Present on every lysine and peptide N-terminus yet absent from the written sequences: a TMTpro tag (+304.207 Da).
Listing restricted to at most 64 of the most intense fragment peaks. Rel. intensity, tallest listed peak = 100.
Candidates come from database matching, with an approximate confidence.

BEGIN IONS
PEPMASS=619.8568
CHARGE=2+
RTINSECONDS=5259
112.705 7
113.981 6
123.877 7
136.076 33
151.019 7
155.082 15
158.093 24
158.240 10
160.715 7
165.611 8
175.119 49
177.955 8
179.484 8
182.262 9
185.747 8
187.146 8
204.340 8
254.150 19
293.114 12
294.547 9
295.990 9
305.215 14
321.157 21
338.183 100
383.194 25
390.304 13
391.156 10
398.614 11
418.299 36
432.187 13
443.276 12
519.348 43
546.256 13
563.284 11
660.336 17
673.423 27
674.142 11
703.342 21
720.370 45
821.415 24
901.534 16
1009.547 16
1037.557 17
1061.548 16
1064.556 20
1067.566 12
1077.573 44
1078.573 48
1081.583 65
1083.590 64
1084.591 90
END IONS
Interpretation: LTPGVEYR
Match confidence: fairly confident
Mods: only the fixed ones; Chemical formula: C50[13C]7H92N12[15N]2O16; Calculated mass: 1237.6991 Da; Precursor error: -0.1 ppm; Bonds covered: 5 of 7; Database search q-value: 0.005; Protein match: Tenascin (Tnc, Q80YX1); Taxon: Mus musculus
Peak identities: imm. Y (136.08); y1-NH3 (158.09); y1 (175.12); int PGV (254.15); whole tag (305.22); y2-NH3 (321.16); y2 (338.18); int PGVE (383.19); a1 (390.30); b1 (418.30); b2 (519.35); int PGVEY (546.26); b4 (673.42); y6-NH3 (703.34); y6 (720.37); y7 (821.42); b6 (901.53)

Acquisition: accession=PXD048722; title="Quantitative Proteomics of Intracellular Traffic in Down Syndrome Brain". The sample was obtained from Mus musculus. Experimental condition: strain: Ts65Dn x B6C3F1 offspring; material: cerebral cortex synaptic fraction; extract: Triton-insoluble synaptic fraction. The protease here was trypsin. Mass spectrometer: Orbitrap Fusion.